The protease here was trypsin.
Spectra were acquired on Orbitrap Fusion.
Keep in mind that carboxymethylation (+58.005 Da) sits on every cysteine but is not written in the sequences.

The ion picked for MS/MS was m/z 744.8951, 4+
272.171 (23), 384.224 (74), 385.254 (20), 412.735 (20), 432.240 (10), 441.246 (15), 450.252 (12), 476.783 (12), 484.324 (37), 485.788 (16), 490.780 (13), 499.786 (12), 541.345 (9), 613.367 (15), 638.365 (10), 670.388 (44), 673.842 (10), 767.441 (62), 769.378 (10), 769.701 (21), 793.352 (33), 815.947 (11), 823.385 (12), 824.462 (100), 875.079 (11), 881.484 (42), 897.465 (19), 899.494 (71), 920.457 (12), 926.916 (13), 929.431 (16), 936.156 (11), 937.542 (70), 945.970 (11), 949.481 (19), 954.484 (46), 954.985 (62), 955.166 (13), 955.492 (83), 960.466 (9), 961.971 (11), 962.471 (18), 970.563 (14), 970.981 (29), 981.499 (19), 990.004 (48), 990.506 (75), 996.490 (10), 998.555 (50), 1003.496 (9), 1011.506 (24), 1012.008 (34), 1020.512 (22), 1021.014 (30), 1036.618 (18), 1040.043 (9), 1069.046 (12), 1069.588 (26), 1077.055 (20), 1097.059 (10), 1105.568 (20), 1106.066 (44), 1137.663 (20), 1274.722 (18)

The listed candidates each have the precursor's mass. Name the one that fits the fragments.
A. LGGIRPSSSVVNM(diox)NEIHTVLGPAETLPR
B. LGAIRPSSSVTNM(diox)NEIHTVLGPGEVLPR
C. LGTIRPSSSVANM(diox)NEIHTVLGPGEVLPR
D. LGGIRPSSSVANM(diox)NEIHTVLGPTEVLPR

Candidate C. Matching b and y ions: 7 for A, 25 for B, 30 for C and 7 for D.

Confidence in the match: 0.90
Explained peaks: 272.171: y2 | 384.224: y7(2+) | 385.254: y3 | 412.735: y8(2+) | 441.246: b9-H2O(2+) | 450.252: b9(2+) | 484.324: y4 | 490.780: b10-H2O(2+) | 499.786: b10(2+) | 541.345: b5 | 613.367: y5 | 670.388: y6 | 673.842: b13(2+) | 767.441: y7 | 815.947: y15(2+) | 824.462: y8 | 881.484: b9-H2O | 897.465: y16(2+) | 899.494: b9 | 920.457: b17(2+) | 936.156: y26(3+) | 937.542: y9 | 945.970: y17-NH3(2+) | 954.484: y17(2+) | 954.985: y17(2+) isotope | 955.166: y27(3+) | 955.492: y17(2+) 2nd isotope | 961.971: b18-H2O(2+) | 962.471: b18-NH3(2+) | 970.563: a10 | 970.981: b18(2+) | 981.499: y18-NH3(2+) | 990.004: y18(2+) | 990.506: y18(2+) isotope | 998.555: b10 | 1011.506: b19-H2O(2+) | 1012.008: b19-NH3(2+) | 1020.512: b19(2+) | 1021.014: b19(2+) isotope | 1036.618: y10 | 1077.055: b20(2+) | 1097.059: b21-NH3(2+) | 1105.568: b21(2+) | 1106.066: b21(2+) isotope | 1137.663: y11 | 1274.722: y12